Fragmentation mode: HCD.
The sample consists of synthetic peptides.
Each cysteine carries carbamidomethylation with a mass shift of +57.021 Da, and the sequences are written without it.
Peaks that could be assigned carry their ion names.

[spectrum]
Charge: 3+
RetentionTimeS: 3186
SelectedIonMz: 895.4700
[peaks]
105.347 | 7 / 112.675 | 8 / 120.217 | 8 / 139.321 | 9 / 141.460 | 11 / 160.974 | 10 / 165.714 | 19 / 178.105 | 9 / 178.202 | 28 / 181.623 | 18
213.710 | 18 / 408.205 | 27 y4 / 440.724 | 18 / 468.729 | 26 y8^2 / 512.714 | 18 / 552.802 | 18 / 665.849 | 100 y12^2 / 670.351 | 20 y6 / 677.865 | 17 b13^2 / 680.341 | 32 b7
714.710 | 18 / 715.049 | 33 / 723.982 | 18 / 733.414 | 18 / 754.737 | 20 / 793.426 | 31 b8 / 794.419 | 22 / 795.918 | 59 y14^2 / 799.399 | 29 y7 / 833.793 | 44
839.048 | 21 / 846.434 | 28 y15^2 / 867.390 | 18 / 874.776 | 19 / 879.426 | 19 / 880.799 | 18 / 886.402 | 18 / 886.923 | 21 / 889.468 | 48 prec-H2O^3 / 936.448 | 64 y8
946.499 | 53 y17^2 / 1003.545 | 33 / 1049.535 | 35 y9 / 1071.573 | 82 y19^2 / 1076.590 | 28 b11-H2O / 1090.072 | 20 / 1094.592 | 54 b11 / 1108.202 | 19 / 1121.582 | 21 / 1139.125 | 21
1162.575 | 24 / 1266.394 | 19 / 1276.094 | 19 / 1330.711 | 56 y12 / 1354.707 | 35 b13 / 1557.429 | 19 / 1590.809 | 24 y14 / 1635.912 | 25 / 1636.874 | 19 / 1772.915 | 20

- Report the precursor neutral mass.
  Neutral mass: 2683.388 Da; formula: (m/z − 1.00728) × 3.

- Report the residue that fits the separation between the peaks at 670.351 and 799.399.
  Gap: 129.048 | Match: glutamate (E) | Residue mass: 129.043

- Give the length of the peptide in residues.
  A total of 25 residues.

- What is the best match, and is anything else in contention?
  ADGSLVHISITPYPAILHEYVSSSK, probability 0.99

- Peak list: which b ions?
  b7, b8, b11 and b13.

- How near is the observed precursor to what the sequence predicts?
  Against the calculated m/z of 895.4692, the error is +0.9 ppm.